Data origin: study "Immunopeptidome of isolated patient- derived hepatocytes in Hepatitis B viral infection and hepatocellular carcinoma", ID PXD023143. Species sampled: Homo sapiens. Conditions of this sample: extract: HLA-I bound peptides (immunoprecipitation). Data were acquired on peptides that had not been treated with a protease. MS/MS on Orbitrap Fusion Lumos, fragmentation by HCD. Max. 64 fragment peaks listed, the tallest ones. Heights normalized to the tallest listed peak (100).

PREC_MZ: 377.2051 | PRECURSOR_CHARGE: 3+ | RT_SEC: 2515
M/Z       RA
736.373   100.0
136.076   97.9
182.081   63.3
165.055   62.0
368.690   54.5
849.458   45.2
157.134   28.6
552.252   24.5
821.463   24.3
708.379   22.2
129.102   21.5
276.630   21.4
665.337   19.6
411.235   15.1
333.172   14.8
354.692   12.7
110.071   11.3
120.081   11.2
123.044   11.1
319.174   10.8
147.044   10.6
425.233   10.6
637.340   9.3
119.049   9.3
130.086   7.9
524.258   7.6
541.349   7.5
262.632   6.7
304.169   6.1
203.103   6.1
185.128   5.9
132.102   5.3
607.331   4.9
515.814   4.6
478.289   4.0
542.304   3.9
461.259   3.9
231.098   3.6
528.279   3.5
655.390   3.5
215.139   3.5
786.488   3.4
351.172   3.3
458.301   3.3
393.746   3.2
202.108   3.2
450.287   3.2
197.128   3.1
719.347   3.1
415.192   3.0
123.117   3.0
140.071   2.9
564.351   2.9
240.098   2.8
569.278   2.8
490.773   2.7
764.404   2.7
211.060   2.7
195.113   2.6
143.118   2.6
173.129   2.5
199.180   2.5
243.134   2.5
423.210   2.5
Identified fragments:
ion	m/z
y1 +Y	182.081
b2 +AI	185.128
b4 +HR	478.289
b5 +E	607.331
b5(2+)	304.169
b6 +E	736.373
b6(2+)	368.690
b7 +L	849.458
b7(2+)	425.233
b4-NH3	461.259
b6-NH3	719.347
a2	157.134
a6	708.379
a7	821.463
internal EL-CO	215.139
internal EL	243.134
internal REE	415.192
internal HRE	423.210
internal REEL	528.279
internal HREE	552.252
H immonium	110.071
Y immonium	136.076
Proposed peptide: AIHREELVY, 0.99
PTMs: none
Chemical formula: C51H80N14O15
Mass error: +0.6 ppm
Explained intensity: 61%
Cleavages seen: 6 of 8
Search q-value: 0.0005
Residues whose order the peaks leave open: A1-I2, H3-R4